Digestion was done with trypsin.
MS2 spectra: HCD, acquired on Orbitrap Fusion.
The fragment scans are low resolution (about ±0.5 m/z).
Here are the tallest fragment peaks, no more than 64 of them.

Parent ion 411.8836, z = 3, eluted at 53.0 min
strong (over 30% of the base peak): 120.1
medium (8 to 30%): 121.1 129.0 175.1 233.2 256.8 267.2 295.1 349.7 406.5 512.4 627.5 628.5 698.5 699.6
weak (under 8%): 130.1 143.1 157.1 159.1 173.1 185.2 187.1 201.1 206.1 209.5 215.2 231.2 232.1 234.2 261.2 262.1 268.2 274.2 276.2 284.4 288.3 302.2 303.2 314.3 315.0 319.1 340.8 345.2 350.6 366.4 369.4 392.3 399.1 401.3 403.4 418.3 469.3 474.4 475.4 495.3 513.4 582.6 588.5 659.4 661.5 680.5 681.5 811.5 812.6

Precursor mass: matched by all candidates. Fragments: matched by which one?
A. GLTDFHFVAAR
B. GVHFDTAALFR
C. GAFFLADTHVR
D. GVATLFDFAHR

C: GAFFLADTHVR. Matched b and y ion counts: 4 for A, 3 for B, 14 for C and 3 for D.

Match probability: 99%
Ions assigned: 120.1 is Imm-F | 129.0 is b2 | 175.1 is y1 | 256.8 is y4^2+ | 274.2 is y2 | 276.2 is b3 | 295.1 is b6-H2O^2+ | 349.7 is y6^2+ | 406.5 is y7^2+ | 512.4 is y4 | 513.4 is y4 isotope | 627.5 is y5 | 698.5 is y6 | 811.5 is y7